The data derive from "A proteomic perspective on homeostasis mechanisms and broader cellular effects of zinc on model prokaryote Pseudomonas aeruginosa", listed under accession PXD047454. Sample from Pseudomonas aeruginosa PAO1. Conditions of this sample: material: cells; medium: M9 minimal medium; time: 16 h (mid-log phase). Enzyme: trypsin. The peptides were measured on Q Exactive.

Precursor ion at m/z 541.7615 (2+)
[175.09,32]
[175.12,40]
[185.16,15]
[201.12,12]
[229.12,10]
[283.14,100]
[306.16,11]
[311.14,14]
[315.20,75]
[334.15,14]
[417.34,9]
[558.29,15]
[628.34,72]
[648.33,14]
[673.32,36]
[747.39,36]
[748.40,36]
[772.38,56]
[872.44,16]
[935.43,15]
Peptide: FYVDQDPAK
Probability correct: 0.99
Also possible: none in contention
Formula: C50H71N11O16
Cleavages seen: 4 of 8
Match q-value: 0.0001
Source protein: Outer membrane assembly lipoprotein YfiO (PA5441, Q9HTC5)
Residues whose order the peaks leave open: F1-Y2, Q5-D6, P7-K9
Peaks accounted for: y3 = 315.20, y5 = 558.29, y6 = 673.32, y7 = 772.38, b2 = 311.14, y2-NH3 = 201.12, a2 = 283.14